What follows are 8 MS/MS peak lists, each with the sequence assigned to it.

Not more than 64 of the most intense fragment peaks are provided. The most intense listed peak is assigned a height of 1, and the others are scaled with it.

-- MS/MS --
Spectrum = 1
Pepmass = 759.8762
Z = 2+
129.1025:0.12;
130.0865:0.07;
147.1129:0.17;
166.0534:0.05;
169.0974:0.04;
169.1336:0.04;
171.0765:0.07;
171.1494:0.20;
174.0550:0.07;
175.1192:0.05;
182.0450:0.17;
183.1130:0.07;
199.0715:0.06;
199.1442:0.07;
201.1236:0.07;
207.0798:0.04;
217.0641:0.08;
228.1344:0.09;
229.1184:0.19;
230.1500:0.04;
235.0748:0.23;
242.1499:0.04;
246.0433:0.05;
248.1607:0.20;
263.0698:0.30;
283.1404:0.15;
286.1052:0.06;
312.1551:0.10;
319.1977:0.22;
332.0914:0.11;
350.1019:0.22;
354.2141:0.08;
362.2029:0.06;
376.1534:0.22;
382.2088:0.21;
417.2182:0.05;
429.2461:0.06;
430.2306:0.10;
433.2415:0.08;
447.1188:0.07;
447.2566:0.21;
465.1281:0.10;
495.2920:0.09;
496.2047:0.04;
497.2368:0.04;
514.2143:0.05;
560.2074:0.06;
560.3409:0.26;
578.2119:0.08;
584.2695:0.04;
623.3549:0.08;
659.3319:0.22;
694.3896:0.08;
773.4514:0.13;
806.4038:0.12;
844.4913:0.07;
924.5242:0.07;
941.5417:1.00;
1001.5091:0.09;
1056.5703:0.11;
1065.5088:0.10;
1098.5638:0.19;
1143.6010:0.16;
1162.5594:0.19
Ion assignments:
mz,ion
147.1129,y1 +K
248.1607,y2 +T
319.1977,y3 +A
447.2566,y4 +Q
560.3409,y5 +L
773.4514,y7 +NV
844.4913,y8 +A
941.5417,y9 +P
1056.5703,y10 +D
1143.6010,y11 +S
229.1184,b2 +LD
376.1534,b3 +M[+15.9949]
578.2119,b5 +SD
129.1025,y1-H2O
130.0865,y1-NH3
230.1500,y2-H2O
429.2461,y4-H2O
430.2306,y4-NH3
924.5242,y9-NH3
312.1551,b3-CH4SO
514.2143,b5-CH4SO
560.2074,b5-H2O
201.1236,a2
169.0974,PA internal
207.0798,M[+15.9949]S-CO internal
217.0641,M[+15.9949]S-H2O internal
235.0748,M[+15.9949]S internal
242.1499,LQ internal
263.0698,DM[+15.9949] internal
283.1404,PAN internal
332.0914,DM[+15.9949]S-H2O internal
350.1019,DM[+15.9949]S internal
382.2088,PANV internal
465.1281,DM[+15.9949]SD internal
495.2920,PANVL internal
623.3549,PANVLQ internal
Match: LDM[+15.9949]SDPANVLQATK, 99%
Monoisotopic mass: 1517.7396 Da
Share of listed intensity explained: 69%
Cleavages seen: 11 of 13
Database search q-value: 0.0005
Protein match: LDLR chaperone boca (LOC118269373, A0A2H1WZX3)

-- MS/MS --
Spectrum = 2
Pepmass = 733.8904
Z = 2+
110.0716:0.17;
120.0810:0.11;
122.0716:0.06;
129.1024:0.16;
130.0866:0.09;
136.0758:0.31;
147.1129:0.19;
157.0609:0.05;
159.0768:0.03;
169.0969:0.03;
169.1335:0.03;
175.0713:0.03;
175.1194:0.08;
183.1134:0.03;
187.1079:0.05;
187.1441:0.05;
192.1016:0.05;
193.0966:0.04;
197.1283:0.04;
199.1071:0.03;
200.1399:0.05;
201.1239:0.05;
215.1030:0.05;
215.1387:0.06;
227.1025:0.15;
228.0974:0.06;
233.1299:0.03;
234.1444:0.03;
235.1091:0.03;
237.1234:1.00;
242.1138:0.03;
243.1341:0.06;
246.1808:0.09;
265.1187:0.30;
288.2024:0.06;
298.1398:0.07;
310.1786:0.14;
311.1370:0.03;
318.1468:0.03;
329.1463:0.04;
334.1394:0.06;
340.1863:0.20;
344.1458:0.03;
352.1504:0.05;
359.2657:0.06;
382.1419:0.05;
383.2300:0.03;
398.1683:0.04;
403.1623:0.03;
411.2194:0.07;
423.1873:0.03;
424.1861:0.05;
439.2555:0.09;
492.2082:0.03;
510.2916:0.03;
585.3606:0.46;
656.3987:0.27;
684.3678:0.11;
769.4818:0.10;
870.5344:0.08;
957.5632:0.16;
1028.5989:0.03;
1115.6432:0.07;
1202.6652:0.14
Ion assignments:
mz,ion
147.1129,y1 +K
246.1808,y2 +V
359.2657,y3 +I
585.3606,y5 +PE
656.3987,y6 +A
769.4818,y7 +I
870.5344,y8 +T
957.5632,y9 +S
1028.5989,y10 +A
1202.6652,y12 +SS
265.1187,b2 +TY
352.1504,b3 +S
129.1024,y1-H2O
130.0866,y1-NH3
334.1394,b3-H2O
492.2082,b5-H2O
237.1234,a2
157.0609,SS-H2O internal
159.0768,SA internal
169.0969,AP internal
175.0713,SS internal
187.1441,TI-CO internal
197.1283,TI-H2O internal
199.1071,PE-CO internal
215.1387,TI internal
227.1025,PE internal
243.1341,EI internal
298.1398,APE internal
340.1863,PEI internal
383.2300,TIAP internal
439.2555,PEIV internal
136.0758,immonium Y
Match: TYSSASTIAPEIVK, 99%
Monoisotopic mass: 1465.7664 Da
Share of listed intensity explained: 72%
Cleavages seen: 11 of 13
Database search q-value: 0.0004

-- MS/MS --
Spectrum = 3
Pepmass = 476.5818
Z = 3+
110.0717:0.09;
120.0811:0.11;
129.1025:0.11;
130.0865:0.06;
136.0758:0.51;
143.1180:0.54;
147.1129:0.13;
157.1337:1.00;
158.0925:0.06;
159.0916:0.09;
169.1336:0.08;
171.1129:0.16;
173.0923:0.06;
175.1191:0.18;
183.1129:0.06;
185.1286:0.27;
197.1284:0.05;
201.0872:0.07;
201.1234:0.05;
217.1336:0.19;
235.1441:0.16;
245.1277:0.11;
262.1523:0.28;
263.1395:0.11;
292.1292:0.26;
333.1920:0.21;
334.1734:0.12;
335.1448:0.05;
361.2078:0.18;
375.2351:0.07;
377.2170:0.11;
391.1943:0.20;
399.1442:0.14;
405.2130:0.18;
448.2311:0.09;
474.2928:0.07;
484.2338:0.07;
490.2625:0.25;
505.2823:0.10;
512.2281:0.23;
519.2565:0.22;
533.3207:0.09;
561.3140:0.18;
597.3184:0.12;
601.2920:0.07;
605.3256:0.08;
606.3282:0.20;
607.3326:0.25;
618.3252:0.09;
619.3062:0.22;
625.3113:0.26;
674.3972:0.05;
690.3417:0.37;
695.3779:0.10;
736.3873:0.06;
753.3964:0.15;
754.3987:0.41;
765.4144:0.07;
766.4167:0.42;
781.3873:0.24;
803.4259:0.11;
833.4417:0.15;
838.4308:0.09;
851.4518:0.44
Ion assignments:
mz,ion
175.1191,y1 +R
262.1523,y2 +S
391.1943,y3 +E
490.2625,y4 +V
619.3062,y5 +E
690.3417,y6 +A
803.4259,y7 +I
399.1442,b4
512.2281,b5 +L
625.3113,b6 +L
158.0925,y1-NH3
245.1277,y2-NH3
601.2920,y5-H2O
335.1448,b4-CH4SO
448.2311,b5-CH4SO
561.3140,b6-CH4SO
674.3972,b7-CH4SO
484.2338,a5
597.3184,a6
110.0717,immonium H
Match: M[+15.9949]GGHLLIAEVESR, 99%
Monoisotopic mass: 1426.7238 Da
Share of listed intensity explained: 28%
Cleavages seen: 9 of 12
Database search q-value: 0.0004

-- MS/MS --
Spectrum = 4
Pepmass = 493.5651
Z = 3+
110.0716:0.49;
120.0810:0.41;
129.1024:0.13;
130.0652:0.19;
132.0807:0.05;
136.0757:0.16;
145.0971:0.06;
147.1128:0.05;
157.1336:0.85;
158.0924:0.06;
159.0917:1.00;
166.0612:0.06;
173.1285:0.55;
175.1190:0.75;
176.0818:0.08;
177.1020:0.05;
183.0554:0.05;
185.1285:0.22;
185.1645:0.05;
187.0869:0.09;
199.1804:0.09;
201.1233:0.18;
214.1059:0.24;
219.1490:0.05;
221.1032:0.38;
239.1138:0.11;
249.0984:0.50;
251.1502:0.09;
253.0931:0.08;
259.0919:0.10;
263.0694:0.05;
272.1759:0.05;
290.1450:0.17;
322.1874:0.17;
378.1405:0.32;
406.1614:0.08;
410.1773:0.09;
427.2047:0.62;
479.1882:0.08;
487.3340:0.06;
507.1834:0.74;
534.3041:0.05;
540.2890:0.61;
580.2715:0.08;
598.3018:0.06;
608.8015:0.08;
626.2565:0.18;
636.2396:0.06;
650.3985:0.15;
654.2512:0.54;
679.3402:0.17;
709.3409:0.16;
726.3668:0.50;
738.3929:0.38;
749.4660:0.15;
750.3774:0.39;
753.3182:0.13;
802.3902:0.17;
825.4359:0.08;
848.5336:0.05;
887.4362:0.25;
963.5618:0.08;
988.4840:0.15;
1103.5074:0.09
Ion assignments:
mz,ion
175.1190,y1 +R
290.1450,y2 +D
427.2047,y3 +H
214.1059,y3++
540.2890,y4 +L
726.3668,y5 +W
825.4359,y6 +V
249.0984,b2 +[-17.0265]-QH
378.1405,b3 +E
507.1834,b4 +E
654.2512,b5 +F
753.3182,b6 +V
158.0924,y1-NH3
410.1773,y3-NH3
709.3409,y5-NH3
636.2396,b5-H2O
221.1032,a2
479.1882,a4
626.2565,a5
251.1502,LH internal
253.0931,HD internal
259.0919,EE internal
406.1614,EEF internal
110.0716,immonium H
120.0810,immonium F
159.0917,immonium W
Match: [-17.0265]-QHEEFVWLHDR, 99%
Monoisotopic mass: 1477.6739 Da
Share of listed intensity explained: 60%
Cleavages seen: 9 of 10
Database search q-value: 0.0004

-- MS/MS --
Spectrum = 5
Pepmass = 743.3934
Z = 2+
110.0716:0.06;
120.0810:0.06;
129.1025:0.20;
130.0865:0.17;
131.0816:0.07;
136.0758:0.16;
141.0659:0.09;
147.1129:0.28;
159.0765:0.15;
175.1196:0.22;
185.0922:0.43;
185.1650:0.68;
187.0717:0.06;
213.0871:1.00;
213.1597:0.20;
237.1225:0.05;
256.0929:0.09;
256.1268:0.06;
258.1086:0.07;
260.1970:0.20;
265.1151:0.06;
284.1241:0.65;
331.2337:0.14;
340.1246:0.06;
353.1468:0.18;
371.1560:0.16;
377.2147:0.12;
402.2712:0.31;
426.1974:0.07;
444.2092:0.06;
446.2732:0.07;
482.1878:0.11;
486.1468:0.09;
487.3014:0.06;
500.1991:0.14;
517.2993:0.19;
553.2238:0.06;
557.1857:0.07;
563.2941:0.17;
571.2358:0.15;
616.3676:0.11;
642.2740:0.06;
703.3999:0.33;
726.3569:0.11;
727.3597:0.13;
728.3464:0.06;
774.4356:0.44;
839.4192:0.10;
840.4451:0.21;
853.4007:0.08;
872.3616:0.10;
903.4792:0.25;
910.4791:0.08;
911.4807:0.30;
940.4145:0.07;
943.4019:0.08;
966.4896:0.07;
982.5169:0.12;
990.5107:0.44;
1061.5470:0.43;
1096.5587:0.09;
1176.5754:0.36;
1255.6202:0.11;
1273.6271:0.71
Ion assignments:
mz,ion
147.1129,y1 +K
260.1970,y2 +L
331.2337,y3 +A
402.2712,y4 +A
517.2993,y5 +D
616.3676,y6 +V
703.3999,y7 +S
774.4356,y8 +A
903.4792,y9 +E
990.5107,y10 +S
1061.5470,y11 +A
1176.5754,y12 +D
1273.6271,y13 +P
213.1597,b2 +VL
129.1025,y1-H2O
130.0865,y1-NH3
1255.6202,y13-H2O
185.1650,a2
131.0816,AS-CO internal
141.0659,AS-H2O internal
159.0765,AS internal
185.0922,PD-CO internal
187.0717,DA internal
213.0871,PD internal
258.1086,DAA internal
284.1241,PDA internal
371.1560,PDAS internal
500.1991,PDASE internal
571.2358,PDASEA internal
Match: VLPDASEASVDAALK, 99%
Monoisotopic mass: 1484.7722 Da
Share of listed intensity explained: 70%
Cleavages seen: 13 of 14
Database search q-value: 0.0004
Protein match: SFRICE_014130 (LOC118280960, A0A2H1WE80)

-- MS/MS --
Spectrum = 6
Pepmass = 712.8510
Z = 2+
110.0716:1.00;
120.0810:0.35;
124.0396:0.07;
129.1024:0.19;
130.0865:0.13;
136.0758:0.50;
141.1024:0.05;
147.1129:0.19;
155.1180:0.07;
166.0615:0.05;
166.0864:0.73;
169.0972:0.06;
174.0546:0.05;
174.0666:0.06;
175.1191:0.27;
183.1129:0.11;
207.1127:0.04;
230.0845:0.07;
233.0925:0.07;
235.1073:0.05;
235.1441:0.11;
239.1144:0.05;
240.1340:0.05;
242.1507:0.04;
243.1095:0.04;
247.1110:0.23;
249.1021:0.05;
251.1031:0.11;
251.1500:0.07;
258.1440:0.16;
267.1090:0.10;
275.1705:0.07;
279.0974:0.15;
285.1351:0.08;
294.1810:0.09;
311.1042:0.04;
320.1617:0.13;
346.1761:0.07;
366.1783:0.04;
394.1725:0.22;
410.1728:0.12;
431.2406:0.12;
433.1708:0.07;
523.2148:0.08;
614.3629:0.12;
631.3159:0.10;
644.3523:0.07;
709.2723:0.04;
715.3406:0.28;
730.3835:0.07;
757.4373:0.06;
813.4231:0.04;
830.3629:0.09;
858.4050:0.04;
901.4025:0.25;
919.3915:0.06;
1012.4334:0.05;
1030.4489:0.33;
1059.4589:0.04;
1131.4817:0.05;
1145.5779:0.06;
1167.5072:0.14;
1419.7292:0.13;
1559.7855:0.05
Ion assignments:
mz,ion
147.1129,y1 +K
294.1810,y2 +F
431.2406,y3 +H
644.3523,y5 +NV
757.4373,y6 +I
631.3159,y10++
279.0974,b2 +YD
129.1024,y1-H2O
130.0865,y1-NH3
251.1031,a2
110.0716,immonium H
120.0810,immonium F
136.0758,immonium Y
Match: YDFNQINVHFK, 99%
Monoisotopic mass: 1423.6884 Da
Share of listed intensity explained: 36%
Cleavages seen: 7 of 10
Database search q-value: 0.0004

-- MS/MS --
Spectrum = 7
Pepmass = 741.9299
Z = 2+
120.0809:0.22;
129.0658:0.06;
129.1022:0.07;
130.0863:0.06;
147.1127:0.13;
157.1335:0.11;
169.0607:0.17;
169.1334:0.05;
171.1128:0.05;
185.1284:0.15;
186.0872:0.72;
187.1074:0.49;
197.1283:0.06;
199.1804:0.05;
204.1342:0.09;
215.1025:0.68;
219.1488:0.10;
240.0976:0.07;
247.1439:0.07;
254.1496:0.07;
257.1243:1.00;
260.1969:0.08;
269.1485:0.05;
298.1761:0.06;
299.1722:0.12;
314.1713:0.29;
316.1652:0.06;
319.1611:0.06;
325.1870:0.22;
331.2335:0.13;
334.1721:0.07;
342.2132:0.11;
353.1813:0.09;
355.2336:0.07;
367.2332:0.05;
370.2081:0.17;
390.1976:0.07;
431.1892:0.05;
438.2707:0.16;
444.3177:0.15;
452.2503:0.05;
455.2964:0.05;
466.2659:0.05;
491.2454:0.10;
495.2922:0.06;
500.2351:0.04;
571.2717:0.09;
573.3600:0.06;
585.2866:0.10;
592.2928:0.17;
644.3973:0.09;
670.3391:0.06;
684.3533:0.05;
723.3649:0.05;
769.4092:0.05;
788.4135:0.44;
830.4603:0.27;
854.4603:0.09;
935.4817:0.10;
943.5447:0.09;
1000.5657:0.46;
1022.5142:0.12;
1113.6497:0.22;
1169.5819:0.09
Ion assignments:
mz,ion
147.1127,y1 +K
260.1969,y2 +I
331.2335,y3 +A
444.3177,y4 +L
573.3600,y5 +E
644.3973,y6 +A
830.4603,y8 +GE
943.5447,y9 +L
1000.5657,y10 +G
1113.6497,y11 +L
186.0872,b2 +GQ
257.1243,b3 +A
370.2081,b4 +L
129.1022,y1-H2O
130.0863,y1-NH3
169.0607,b2-NH3
240.0976,b3-NH3
353.1813,b4-NH3
466.2659,b5-NH3
1022.5142,b11-NH3
342.2132,a4
157.1335,AL-CO internal
171.1128,LG internal
185.1284,AL internal
314.1713,AEL internal
355.2336,ALLG internal
Match: GQALLGLGEAELAIK, 99%
Monoisotopic mass: 1481.8453 Da
Share of listed intensity explained: 52%
Cleavages seen: 12 of 14
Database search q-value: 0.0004
Protein match: peptidylprolyl isomerase (LOC118269798, A0A2H1W3B0)

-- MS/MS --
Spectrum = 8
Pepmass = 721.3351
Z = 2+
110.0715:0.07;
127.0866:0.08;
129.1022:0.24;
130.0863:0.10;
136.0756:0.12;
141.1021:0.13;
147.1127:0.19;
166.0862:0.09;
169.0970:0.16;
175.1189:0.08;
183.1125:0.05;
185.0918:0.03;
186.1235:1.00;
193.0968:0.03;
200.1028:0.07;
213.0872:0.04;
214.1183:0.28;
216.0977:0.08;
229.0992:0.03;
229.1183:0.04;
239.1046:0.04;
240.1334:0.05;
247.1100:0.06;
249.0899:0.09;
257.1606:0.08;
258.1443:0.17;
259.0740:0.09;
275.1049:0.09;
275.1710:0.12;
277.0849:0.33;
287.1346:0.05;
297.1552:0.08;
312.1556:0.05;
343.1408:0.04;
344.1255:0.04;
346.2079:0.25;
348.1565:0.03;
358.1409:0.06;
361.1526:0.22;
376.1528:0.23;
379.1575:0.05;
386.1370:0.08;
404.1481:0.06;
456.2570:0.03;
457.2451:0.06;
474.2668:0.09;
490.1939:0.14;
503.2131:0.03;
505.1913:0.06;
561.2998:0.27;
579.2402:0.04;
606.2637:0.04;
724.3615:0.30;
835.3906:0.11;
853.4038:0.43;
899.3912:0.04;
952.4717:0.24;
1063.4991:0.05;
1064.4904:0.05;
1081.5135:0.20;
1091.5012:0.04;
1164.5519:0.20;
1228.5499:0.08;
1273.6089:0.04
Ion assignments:
mz,ion
147.1127,y1 +K
275.1710,y2 +Q
346.2079,y3 +A
474.2668,y4 +Q
561.2998,y5 +S
724.3615,y6 +Y
853.4038,y7 +E
952.4717,y8 +V
1081.5135,y9 +E
1228.5499,y10 +M[+15.9949]
214.1183,b2 +NV
361.1526,b3 +M[+15.9949]
490.1939,b4 +E
129.1022,y1-H2O
130.0863,y1-NH3
257.1606,y2-H2O
258.1443,y2-NH3
456.2570,y4-H2O
835.3906,y7-H2O
1063.4991,y9-H2O
1064.4904,y9-NH3
1164.5519,y10-CH4SO
606.2637,y10-NH3++
297.1552,b3-CH4SO
343.1408,b3-H2O
344.1255,b3-NH3
186.1235,a2
200.1028,QA internal
216.0977,SQ internal
229.1183,EV internal
247.1100,VM[+15.9949] internal
249.0899,M[+15.9949]E-CO internal
259.0740,M[+15.9949]E-H2O internal
277.0849,M[+15.9949]E internal
287.1346,SQA internal
358.1409,VM[+15.9949]E-H2O internal
376.1528,VM[+15.9949]E internal
379.1575,YSQ internal
136.0756,immonium Y
Match: NVM[+15.9949]EVEYSQAQK, 99%
Monoisotopic mass: 1440.6555 Da
Share of listed intensity explained: 81%
Cleavages seen: 10 of 11
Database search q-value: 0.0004
Protein match: Coiled-coil domain-containing protein 22 homolog (LOC118263310, A0A2H1VLL3)

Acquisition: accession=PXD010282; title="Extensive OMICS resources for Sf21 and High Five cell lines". The study's record names Spodoptera frugiperda and Trichoplusia ni. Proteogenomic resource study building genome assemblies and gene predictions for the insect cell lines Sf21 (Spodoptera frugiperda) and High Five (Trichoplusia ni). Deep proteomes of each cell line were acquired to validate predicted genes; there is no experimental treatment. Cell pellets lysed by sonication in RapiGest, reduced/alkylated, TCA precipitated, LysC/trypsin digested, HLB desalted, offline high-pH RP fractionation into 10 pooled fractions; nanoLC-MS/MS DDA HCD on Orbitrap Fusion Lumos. The peptides result from digestion with trypsin. Fragment peaks have been charge-reduced to 1+ wherever their charge could be determined.